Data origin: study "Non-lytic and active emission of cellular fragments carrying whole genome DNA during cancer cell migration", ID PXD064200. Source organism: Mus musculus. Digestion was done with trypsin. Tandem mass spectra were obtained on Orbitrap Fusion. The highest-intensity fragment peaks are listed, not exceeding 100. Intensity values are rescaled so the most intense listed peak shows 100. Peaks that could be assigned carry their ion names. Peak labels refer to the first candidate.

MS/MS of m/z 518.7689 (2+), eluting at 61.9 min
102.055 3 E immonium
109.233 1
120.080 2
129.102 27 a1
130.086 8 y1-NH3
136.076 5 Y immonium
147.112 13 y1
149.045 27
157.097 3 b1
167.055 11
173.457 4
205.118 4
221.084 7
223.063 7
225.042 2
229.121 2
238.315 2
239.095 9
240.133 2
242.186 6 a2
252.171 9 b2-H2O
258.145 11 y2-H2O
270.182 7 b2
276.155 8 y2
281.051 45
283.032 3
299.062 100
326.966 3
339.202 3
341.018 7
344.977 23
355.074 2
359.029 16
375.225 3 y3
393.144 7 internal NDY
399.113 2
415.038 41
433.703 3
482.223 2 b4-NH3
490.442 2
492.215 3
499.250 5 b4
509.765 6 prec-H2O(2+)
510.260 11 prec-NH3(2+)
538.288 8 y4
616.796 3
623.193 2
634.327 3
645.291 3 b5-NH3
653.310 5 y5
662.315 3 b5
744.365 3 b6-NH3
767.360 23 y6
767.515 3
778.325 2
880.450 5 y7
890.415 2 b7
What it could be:
- [Formyl]-KINDYVEK	85%
- something else	15%
Modifications: formylation on the N-terminus
Chemical formula: C46H73N11O16
Monoisotopic mass: 1035.5237 Da
Precursor error: -0.4 ppm
Matched intensity: 35%
Cleavages seen: 7 of 7
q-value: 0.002
Protein match: Alpha-1-antiproteinase (SERPINA1, P34955)
Observed mass: 1035.523 Da